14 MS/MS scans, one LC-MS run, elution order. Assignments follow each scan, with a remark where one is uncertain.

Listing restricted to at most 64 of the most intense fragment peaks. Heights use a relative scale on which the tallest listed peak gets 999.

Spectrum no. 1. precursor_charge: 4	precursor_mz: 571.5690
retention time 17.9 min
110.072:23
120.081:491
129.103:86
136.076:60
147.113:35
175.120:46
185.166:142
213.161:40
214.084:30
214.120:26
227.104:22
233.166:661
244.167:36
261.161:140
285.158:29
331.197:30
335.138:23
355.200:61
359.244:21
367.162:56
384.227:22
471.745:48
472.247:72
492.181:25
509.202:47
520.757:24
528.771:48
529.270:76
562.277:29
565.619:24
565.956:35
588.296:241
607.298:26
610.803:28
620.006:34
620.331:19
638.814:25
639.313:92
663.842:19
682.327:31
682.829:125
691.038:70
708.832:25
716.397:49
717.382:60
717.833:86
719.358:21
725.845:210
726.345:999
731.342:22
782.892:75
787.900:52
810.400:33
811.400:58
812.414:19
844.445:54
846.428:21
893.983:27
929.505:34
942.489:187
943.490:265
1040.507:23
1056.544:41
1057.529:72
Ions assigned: 185.166 (a2) | 129.103 (y1-H2O) | 691.038 (y20³⁺) | 844.445 (y15²⁺) | 787.900 (y14²⁺) | 213.161 (b2) | 147.113 (y1) | 620.006 (y17³⁺) | 929.505 (y17²⁺) | 331.197 (y5-H2O²⁺) | 893.983 (y16²⁺) | 110.072 (H immonium) | 719.358 (y13²⁺)
First choice: LVGGVAVIHVGAATETEM(ox)KEKK - 90%
Intensity explained: 11%
Organism: Nitratidesulfovibrio vulgaris
Measured neutral mass: 2282.247 Da

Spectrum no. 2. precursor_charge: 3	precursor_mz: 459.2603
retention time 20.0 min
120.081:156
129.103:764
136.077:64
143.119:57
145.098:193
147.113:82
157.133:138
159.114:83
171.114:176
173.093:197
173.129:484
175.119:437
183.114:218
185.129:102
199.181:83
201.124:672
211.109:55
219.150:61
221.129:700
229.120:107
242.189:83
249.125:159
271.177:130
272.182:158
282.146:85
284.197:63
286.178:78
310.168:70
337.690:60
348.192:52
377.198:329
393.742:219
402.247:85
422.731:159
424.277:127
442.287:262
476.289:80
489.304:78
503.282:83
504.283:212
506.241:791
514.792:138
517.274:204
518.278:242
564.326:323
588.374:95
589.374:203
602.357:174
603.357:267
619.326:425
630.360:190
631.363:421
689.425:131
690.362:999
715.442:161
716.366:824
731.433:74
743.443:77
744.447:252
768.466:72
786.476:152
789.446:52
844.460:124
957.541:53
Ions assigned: 716.366 (y6) | 221.129 (a2) | 175.119 (y1) | 564.326 (y10²⁺) | 504.283 (y4) | 422.731 (y7²⁺) | 249.125 (b2) | 120.081 (F immonium) | 514.792 (y9²⁺) | 844.460 (y7) | 284.197 (int(VAL)) | 957.541 (y8) | 348.192 (b3)
First choice: TFVALKPDTVER - 99%
Intensity explained: 25%
Organism: Methanococcus maripaludis
Measured neutral mass: 1374.759 Da
Probable second peptide in the scan: KFVTLPTVDKVK (3+, m/z 458.95): 147.113 (y1) | 476.289 (b4) | 489.304 (y4) | 588.374 (y5) | 589.374 (b5) | 689.425 (y6) | 786.476 (y7)

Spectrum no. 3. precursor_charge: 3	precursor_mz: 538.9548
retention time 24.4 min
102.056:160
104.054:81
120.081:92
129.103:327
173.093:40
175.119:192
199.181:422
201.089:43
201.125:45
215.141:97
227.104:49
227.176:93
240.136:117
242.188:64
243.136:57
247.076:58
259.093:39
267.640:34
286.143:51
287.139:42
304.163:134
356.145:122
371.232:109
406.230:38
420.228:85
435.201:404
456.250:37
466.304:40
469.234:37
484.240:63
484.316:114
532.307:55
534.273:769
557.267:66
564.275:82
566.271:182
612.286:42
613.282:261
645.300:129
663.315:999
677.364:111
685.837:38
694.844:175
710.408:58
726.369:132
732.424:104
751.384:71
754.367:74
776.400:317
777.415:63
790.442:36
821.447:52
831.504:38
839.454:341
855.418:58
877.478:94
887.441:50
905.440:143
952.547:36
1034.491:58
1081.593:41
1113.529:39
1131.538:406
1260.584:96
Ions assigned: 663.315 (y5) | 534.273 (y4) | 199.181 (a2) | 1131.538 (y9) | 435.201 (y3) | 839.454 (b7) | 776.400 (y6) | 175.119 (y1) | 566.271 (y9²⁺) | 694.844 (y11²⁺) | 102.056 (E immonium) | 905.440 (y7) | 304.163 (y2) | 645.300 (y5-H2O) | 356.145 (int(EPE)) | 484.316 (b4) | 371.232 (int(IKE)) | 215.141 (int(EI-CO)) | 1260.584 (y10) | 227.176 (b2) | 420.228 (b7²⁺) | 104.054 (M immonium) | 751.384 (y12²⁺) | 557.267 (y9-H2O²⁺) | 242.188 (int(IK)) | 484.240 (int(KEPE)) | 710.408 (b6) | 1034.491 (y8) | 243.136 (int(EI)) | 821.447 (b7-H2O) | 887.441 (y7-H2O) | 227.104 (int(EP)) | 287.139 (y2-NH3) | 1081.593 (b9) | 466.304 (b4-H2O) | 1113.529 (y9-H2O) | 259.093 (int(EE)) | 685.837 (y11-H2O²⁺) | 469.234 (int(PEEI)) | 952.547 (b8) | 267.640 (y4²⁺)
First choice: IIKEPEEIEVMER - 99%
Intensity explained: 77%
Organism: Nitratidesulfovibrio vulgaris
Measured neutral mass: 1613.843 Da

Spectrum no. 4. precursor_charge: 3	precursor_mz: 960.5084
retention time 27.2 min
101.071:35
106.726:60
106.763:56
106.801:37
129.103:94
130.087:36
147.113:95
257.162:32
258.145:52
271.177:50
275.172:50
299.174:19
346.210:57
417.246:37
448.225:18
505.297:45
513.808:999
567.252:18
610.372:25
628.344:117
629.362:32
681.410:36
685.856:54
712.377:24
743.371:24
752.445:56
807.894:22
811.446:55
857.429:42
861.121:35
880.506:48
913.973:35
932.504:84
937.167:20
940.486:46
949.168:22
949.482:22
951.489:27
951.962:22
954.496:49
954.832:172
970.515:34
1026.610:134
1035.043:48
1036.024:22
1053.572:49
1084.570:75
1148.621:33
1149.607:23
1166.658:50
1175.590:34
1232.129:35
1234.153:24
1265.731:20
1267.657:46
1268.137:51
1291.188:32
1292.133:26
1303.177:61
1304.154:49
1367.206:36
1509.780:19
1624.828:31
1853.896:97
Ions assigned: 513.808 (y10²⁺) | 954.832 (p-NH3³⁺) | 1026.610 (y10) | 628.344 (y13²⁺) | 1853.896 (b19) | 147.113 (y1) | 129.103 (y1-H2O) | 1084.570 (y21²⁺) | 1303.177 (b27²⁺) | 346.210 (y3) | 811.446 (b9) | 685.856 (y14²⁺) | 258.145 (y2-NH3) | 271.177 (a4) | 275.172 (y2) | 1166.658 (b12) | 1053.572 (b11) | 954.496 (p-H2O³⁺) | 1035.043 (y20²⁺) | 1267.657 (b26²⁺) | 940.486 (b10) | 505.297 (y10-NH3²⁺) | 857.429 (y17²⁺) | 417.246 (y4) | 1367.206 (b28²⁺) | 130.087 (y1-NH3) | 1232.129 (b25²⁺) | 101.071 (a2) | 913.973 (y18²⁺) | 1175.590 (b24²⁺) | 970.515 (y19²⁺) | 1148.621 (y22²⁺) | 257.162 (y2-H2O) | 1624.828 (b16) | 610.372 (int(PRTAAL)) | 712.377 (b8) | 1234.153 (y24²⁺) | 743.371 (y15²⁺) | 807.894 (y16²⁺) | 1265.731 (b13) | 299.174 (b4) | 567.252 (b7-NH3)
First choice: AGGINGNKVELIVEDDGGDPRTAALAAQK - 99%
Intensity explained: 80%
Organism: Nitratidesulfovibrio vulgaris
Measured neutral mass: 2878.503 Da

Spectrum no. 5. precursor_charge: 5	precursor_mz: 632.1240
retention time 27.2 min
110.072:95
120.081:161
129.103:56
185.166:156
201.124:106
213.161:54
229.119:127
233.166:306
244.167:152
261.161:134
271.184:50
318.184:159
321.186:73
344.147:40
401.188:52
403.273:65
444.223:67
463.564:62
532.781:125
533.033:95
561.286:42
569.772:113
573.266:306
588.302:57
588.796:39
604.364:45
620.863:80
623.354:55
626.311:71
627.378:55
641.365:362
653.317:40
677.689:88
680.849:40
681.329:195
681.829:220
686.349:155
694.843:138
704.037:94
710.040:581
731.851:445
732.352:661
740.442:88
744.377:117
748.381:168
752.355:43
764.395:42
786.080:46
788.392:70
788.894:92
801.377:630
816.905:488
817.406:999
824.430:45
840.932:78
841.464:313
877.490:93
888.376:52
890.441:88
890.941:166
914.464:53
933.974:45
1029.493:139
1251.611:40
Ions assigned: 801.377 (b7) | 710.040 (y20³⁺) | 641.365 (y7) | 573.266 (b5) | 748.381 (y21³⁺) | 120.081 (F immonium) | 686.349 (b6) | 244.167 (y2) | 1029.493 (b9) | 110.072 (H immonium) | 877.490 (y9) | 677.689 (y19³⁺) | 740.442 (y8) | 620.863 (y12²⁺) | 321.186 (y7²⁺) | 444.223 (b4) | 129.103 (y1-H2O) | 623.354 (y7-H2O) | 914.464 (b8) | 401.188 (b7²⁺) | 786.080 (y22³⁺) | 344.147 (int(DID))
First choice: SRAEELDIDPGFAEDRDLHIHVPAGATPK - 90%
Intensity explained: 36%
Organism: Nitratidesulfovibrio vulgaris
Measured neutral mass: 3155.584 Da

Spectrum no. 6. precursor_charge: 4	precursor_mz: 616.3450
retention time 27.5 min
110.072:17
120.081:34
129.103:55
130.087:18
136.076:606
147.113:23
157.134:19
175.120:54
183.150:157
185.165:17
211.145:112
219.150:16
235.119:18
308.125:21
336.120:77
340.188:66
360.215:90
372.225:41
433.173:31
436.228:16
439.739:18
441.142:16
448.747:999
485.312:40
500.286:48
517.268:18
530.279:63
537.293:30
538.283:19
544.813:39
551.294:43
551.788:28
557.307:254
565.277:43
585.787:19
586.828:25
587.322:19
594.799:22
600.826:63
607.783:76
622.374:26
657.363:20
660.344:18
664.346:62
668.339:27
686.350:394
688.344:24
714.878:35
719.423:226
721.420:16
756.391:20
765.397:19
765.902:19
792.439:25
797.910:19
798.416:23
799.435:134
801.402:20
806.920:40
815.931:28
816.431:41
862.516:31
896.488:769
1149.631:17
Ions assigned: 719.423 (y7) | 360.215 (y7²⁺) | 600.826 (b11²⁺) | 129.103 (y1-H2O) | 551.294 (b10²⁺) | 372.225 (y4) | 816.431 (b7) | 485.312 (y5) | 806.920 (b15-H2O²⁺) | 714.878 (b13²⁺) | 120.081 (F immonium) | 815.931 (b15²⁺) | 622.374 (y6) | 688.344 (b6) | 147.113 (y1) | 798.416 (b7-H2O) | 756.391 (b14-H2O²⁺) | 657.363 (b12²⁺) | 765.902 (b14²⁺ isotope) | 765.397 (b14²⁺) | 660.344 (a6) | 130.087 (y1-NH3) | 1149.631 (y11) | 110.072 (H immonium)
First choice: PGTRFEKDGLVIDTTIPHLGPAK - 99%
Intensity explained: 18%
Organism: Nitratidesulfovibrio vulgaris
Measured neutral mass: 2461.351 Da
Probable second peptide in the scan: DGYPIEGPLDR (2+, m/z 616.31): 175.120 (y1) | 336.120 (b3) | 433.173 (b4) | 500.286 (y4) | 557.307 (y5) | 686.350 (y6) | 799.435 (y7) | 896.488 (y8)

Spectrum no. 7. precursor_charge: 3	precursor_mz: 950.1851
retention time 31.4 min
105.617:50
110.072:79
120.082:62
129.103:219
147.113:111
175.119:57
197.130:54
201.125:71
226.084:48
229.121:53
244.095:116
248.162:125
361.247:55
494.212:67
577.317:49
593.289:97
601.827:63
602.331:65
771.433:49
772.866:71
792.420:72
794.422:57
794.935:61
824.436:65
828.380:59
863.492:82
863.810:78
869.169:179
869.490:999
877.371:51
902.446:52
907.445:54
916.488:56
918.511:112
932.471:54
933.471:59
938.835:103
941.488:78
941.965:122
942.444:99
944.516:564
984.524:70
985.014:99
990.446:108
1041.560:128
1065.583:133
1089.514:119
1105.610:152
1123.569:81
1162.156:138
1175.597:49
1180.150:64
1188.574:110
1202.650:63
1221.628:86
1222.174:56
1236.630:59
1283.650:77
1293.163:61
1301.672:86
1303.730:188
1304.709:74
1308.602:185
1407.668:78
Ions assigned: 944.516 (p-NH3³⁺) | 129.103 (y1-H2O) | 1065.583 (y9) | 248.162 (y2) | 244.095 (b2) | 918.511 (y8) | 147.113 (y1) | 863.492 (b8-H2O) | 110.072 (H immonium) | 984.524 (y17²⁺) | 602.331 (y10²⁺ isotope) | 1202.650 (y10) | 601.827 (y10²⁺) | 120.082 (F immonium) | 794.422 (y14²⁺) | 361.247 (y3) | 577.317 (y5) | 226.084 (b2-H2O)
First choice: QDPSVIKLHKDSINAHFDILSELTK - 90%
Intensity explained: 30%
Organism: Methanococcus maripaludis
Measured neutral mass: 2847.533 Da

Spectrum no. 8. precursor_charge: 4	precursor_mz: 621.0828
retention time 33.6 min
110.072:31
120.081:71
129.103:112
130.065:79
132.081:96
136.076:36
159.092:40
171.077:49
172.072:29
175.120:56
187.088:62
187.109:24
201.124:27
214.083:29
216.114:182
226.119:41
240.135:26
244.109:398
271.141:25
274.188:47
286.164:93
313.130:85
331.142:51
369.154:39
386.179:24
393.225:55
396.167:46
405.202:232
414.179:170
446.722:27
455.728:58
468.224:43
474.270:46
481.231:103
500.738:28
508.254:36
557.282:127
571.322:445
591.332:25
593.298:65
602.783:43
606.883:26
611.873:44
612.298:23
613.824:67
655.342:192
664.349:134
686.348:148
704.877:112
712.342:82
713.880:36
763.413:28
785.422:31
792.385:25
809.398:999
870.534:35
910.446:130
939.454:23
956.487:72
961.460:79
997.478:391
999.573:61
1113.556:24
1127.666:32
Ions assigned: 571.322 (y5) | 655.342 (b11-H2O²⁺) | 686.348 (y6) | 664.349 (b11²⁺) | 557.282 (b4) | 704.877 (b12-H2O²⁺) | 286.164 (y5²⁺) | 956.487 (y9) | 613.824 (b10²⁺) | 175.120 (y1) | 274.188 (y2) | 474.270 (y4) | 136.076 (Y immonium) | 713.880 (b12²⁺) | 110.072 (H immonium) | 785.422 (y7) | 500.738 (b8²⁺) | 763.413 (b13²⁺) | 271.141 (int(VGN)) | 1113.556 (b9) | 939.454 (y9-NH3)
First choice: KHYQPQSMLLTVVGNVDPAEVR - 99%
Intensity explained: 30%
Organism: Nitratidesulfovibrio vulgaris
Measured neutral mass: 2480.302 Da
Probable second peptide in the scan: GWSTPGFDAFR (2+, m/z 620.80): 244.109 (b2) | 331.142 (b3) | 393.225 (y3) | 508.254 (y4) | 712.342 (y6) | 809.398 (y7) | 910.446 (y8) | 997.478 (y9)

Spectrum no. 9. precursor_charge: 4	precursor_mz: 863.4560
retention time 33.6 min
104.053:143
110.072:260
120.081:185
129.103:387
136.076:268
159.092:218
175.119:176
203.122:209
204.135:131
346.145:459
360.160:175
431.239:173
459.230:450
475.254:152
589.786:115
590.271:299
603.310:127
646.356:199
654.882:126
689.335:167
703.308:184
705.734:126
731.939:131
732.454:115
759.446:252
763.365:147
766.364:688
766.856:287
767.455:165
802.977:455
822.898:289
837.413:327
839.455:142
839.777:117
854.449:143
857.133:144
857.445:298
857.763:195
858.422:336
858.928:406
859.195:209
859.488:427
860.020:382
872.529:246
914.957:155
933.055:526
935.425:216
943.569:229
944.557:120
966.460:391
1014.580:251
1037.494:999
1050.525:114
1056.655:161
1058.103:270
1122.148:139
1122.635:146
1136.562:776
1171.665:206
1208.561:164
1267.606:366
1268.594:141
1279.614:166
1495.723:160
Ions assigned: 933.055 (y18²⁺) | 802.977 (y16²⁺) | 858.928 (p-H2O⁴⁺) | 1058.103 (y20²⁺) | 136.076 (Y immonium) | 1014.580 (y19²⁺) | 159.092 (W immonium) | 935.425 (b9) | 859.195 (p-NH3⁴⁺) | 120.081 (F immonium) | 703.308 (b14-H2O²⁺) | 175.119 (y1) | 767.455 (y15²⁺) | 763.365 (b7) | 839.455 (y24³⁺) | 731.939 (y14²⁺) | 705.734 (y20³⁺)
First choice: AGSYRVEGDWSGASYFLAAGAVGPRPVRVEGLR - 90%
Intensity explained: 25%
Organism: Nitratidesulfovibrio vulgaris
Measured neutral mass: 3449.795 Da
Probable second peptide in the scan: MVDLMVAEAYQGDVGK (2+, m/z 863.42): 204.135 (y2) | 346.145 (b3) | 459.230 (b4) | 475.254 (y5) | 590.271 (b5) | 603.310 (y6) | 689.335 (b6) | 837.413 (y8) | 966.460 (y9) | 1037.494 (y10) | 1136.562 (y11) | 1267.606 (y12) | 1495.723 (y14)

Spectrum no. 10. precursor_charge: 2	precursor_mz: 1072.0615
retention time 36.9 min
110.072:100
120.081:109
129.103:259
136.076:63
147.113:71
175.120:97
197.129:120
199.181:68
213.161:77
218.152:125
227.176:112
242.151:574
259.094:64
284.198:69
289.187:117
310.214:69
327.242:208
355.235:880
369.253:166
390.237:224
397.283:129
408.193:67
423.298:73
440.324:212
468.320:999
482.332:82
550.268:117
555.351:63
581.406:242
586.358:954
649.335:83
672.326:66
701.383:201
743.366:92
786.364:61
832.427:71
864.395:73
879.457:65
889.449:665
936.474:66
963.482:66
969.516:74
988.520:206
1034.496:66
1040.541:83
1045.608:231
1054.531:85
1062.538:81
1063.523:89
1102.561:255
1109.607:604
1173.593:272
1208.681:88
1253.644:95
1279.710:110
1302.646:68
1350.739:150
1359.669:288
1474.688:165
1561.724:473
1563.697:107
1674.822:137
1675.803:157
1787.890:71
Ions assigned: 468.320 (b5) | 586.358 (y6) | 355.235 (b4) | 889.449 (y9) | 242.151 (b3) | 1561.724 (y16) | 1359.669 (y14) | 1173.593 (y12) | 129.103 (y1-H2O) | 1102.561 (y11) | 581.406 (b6) | 390.237 (y4) | 440.324 (a5) | 327.242 (a4) | 988.520 (y10) | 701.383 (y7) | 1474.688 (y15) | 1674.822 (y17) | 397.283 (int(AVIL)) | 218.152 (y2) | 197.129 (int(PV)) | 289.187 (y3) | 227.176 (int(IL)) | 213.161 (int(VI)) | 969.516 (b10) | 147.113 (y1) | 1787.890 (y18) | 832.427 (y8) | 284.198 (int(AVI)) | 199.181 (int(IL-CO)) | 1302.646 (y13)
First choice: AAVILISDGEANVGMDPVTAAK selected as M+1 - 90%
Intensity explained: 70%
Measured neutral mass: 2142.108 Da (M+1 peak)

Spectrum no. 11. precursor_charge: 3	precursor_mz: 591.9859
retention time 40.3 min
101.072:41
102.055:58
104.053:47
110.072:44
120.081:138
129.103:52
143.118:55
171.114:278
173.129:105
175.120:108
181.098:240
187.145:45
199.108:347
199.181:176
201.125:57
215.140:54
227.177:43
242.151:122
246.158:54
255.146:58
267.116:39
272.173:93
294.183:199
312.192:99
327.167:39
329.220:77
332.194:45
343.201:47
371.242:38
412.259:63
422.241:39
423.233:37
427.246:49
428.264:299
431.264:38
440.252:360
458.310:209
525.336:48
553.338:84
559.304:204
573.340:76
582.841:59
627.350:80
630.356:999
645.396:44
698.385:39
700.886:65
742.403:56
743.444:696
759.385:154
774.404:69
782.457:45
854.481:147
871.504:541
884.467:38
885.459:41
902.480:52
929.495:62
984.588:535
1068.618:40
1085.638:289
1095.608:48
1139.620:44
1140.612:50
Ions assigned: 428.264 (y4) | 559.304 (y5) | 759.385 (y7) | 120.081 (F immonium) | 175.120 (y1) | 173.129 (a2) | 272.173 (y2) | 627.350 (b6) | 929.495 (y9) | 255.146 (y2-NH3) | 102.055 (E immonium) | 201.125 (b2) | 902.480 (b9) | 104.053 (M immonium) | 885.459 (b9-NH3) | 101.072 (Q immonium) | 698.385 (b7) | 884.467 (b9-H2O) | 371.242 (y3)
First choice: TVLQNAAFGLEAMGVPR - 99%
Intensity explained: 20%
Organism: Nitratidesulfovibrio vulgaris
Measured neutral mass: 1772.936 Da

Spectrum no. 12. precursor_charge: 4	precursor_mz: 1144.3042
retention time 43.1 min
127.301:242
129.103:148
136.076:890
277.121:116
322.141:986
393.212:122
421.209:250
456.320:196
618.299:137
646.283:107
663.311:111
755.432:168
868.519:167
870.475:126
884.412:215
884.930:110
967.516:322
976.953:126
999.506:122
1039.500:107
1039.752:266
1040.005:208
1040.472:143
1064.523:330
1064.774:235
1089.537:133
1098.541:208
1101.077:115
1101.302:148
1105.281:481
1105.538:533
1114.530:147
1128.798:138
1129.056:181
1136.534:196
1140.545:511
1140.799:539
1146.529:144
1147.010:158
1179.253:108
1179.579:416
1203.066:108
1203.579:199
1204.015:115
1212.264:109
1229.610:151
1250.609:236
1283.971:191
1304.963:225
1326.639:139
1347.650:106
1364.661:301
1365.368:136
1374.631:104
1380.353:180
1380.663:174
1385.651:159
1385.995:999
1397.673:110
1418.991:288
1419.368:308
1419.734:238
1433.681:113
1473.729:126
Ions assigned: 322.141 (b3) | 136.076 (Y immonium) | 421.209 (b4) | 1136.534 (b10-NH3) | 1040.472 (b9) | 618.299 (y10²⁺) | 976.953 (y16²⁺) | 393.212 (a4) | 663.311 (b6) | 646.283 (b6-NH3)
First choice: SAYVNQYDVLEGIKEGGTFVLNSHWTSVEDMERELPASM(ox)R - 35%; alternatively SAYVNQYDVLEGIKEGGTFVLNSHWTSVEDM(ox)ERELPASMR - 25%
Measured neutral mass: 4573.188 Da

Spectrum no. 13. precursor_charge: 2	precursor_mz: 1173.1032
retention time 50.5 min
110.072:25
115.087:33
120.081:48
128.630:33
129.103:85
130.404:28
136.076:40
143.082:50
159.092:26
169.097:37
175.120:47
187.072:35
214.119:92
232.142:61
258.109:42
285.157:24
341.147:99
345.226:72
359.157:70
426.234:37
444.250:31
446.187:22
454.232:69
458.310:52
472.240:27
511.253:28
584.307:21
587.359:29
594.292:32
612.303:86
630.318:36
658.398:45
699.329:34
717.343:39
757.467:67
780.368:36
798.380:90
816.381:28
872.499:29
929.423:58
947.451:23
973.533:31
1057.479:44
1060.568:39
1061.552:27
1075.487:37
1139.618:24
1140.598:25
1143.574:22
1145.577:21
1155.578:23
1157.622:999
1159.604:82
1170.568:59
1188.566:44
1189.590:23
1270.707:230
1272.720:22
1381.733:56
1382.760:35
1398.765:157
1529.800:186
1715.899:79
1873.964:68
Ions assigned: 1157.622 (y11) | 1270.707 (y12) | 1529.800 (y14) | 1398.765 (y13) | 341.147 (b4-H2O) | 798.380 (b8-H2O) | 612.303 (b7-H2O) | 1715.899 (y15) | 345.226 (y3) | 359.157 (b4) | 454.232 (b5-H2O) | 1873.964 (y17) | 757.467 (y7) | 232.142 (y2) | 1170.568 (b11-H2O) | 929.423 (b9-H2O) | 1381.733 (y13-NH3) | 458.310 (y4) | 175.120 (y1) | 658.398 (y6) | 1188.566 (b11) | 1057.479 (b10-H2O) | 258.109 (b3) | 1060.568 (y10) | 426.234 (int(QLPS)) | 1075.487 (b10) | 630.318 (b7) | 187.072 (b2) | 444.250 (a5) | 973.533 (y9) | 587.359 (y5) | 872.499 (y8) | 511.253 (b6-H2O) | 816.381 (b8) | 472.240 (b5) | 159.092 (W immonium) | 1140.598 (y11-NH3) | 1139.618 (y11-H2O) | 446.187 (int(WMQ))
First choice: GEATIGTWMQLPSTDVAEILGR - 99%
Intensity explained: 78%
Organism: Nitratidesulfovibrio vulgaris
Measured neutral mass: 2344.192 Da

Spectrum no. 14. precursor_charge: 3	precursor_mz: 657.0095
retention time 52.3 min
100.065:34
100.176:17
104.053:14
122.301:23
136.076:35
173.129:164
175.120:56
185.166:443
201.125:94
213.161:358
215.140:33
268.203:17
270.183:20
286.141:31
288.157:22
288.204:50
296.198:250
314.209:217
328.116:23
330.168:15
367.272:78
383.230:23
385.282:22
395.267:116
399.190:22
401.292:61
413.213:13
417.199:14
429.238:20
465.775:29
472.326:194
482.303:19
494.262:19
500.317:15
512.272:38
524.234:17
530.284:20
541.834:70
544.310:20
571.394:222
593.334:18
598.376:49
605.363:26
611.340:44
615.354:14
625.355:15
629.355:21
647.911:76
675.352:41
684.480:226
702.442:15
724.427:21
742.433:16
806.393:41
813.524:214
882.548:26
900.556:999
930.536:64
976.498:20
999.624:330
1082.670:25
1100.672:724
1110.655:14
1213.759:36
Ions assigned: 806.393 (y8) | 675.352 (y7) | 136.076 (Y immonium) | 976.498 (y10) | 544.310 (y6) | 104.053 (M immonium)
First choice: GSPFSGILYAGLMMTAAGPK - 60%
Measured neutral mass: 1968.007 Da
Probable second peptide in the scan: VLTVSELVALLR (2+, m/z 656.92): 175.120 (y1) | 213.161 (b2) | 288.204 (y2) | 314.209 (b3) | 472.326 (y4) | 571.394 (y5) | 629.355 (b6) | 684.480 (y6) | 742.433 (b7) | 813.524 (y7) | 900.556 (y8) | 999.624 (y9) | 1100.672 (y10) | 1213.759 (y11)

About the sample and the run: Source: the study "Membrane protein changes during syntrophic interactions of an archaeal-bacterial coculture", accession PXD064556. Species listed for the study: Nitratidesulfovibrio vulgaris str. Hildenborough and Methanococcus maripaludis S2. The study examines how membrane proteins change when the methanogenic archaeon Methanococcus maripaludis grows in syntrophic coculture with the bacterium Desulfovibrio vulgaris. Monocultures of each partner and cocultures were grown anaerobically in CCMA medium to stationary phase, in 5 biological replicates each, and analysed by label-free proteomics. Conditions of this sample: material: whole cells; medium: CCMA medium, anaerobic, 37 °C; time: stationary phase. Protein digestion was performed with trypsin. Tandem mass spectra were obtained on Orbitrap Exploris 480 by means of HCD fragmentation.